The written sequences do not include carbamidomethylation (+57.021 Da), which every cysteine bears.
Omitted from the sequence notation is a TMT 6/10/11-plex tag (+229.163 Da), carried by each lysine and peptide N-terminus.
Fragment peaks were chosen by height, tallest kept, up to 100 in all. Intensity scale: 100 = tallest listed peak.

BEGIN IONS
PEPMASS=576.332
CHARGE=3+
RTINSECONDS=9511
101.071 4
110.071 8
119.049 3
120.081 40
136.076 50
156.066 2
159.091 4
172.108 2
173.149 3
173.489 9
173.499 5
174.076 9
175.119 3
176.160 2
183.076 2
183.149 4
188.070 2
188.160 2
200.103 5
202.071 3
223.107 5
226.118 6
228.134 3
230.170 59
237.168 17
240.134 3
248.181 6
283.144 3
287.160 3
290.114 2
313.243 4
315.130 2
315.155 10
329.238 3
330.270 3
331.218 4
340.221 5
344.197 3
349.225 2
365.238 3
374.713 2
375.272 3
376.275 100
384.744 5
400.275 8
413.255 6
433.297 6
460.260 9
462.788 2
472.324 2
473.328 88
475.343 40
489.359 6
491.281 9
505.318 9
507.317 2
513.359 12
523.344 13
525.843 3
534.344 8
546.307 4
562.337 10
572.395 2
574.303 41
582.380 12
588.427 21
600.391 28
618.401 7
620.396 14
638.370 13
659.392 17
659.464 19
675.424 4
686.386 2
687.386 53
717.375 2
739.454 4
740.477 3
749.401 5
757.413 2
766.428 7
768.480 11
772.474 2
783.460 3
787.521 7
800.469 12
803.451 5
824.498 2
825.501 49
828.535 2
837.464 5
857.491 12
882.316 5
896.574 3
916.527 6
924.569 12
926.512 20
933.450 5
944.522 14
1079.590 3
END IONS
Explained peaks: {"y1 +K": 376.28, "y2 +P": 473.33, "y2++": 237.17, "y3 +F": 620.40, "y4 +Y": 783.46, "b1 +T": 331.22, "b2 +E": 460.26, "b3 +N": 574.30, "b4 +L": 687.39, "b5 +L": 800.47, "b6 +G": 857.49, "b7 +S": 944.52, "y4-NH3": 766.43, "b7-H2O": 926.51, "a3": 546.31, "a4": 659.39, "a5": 772.47, "a7": 916.53, "NL internal": 228.13, "F immonium": 120.08, "Y immonium": 136.08, "whole tag": 230.17}
Sequences that fit:
1) TENLLGSYFPK (very high)
Modifications: only the fixed ones
Matched intensity: 53%
Precursor neutral mass: 1725.974 Da
Order not shown by the fragments: none

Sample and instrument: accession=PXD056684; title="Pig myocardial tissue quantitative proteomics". Organism: Sus scrofa domesticus. Sample details: strain: Large White; material: myocardial tissue. The enzyme used for digestion was trypsin. Precursors were fragmented using HCD; instrument: Orbitrap Fusion.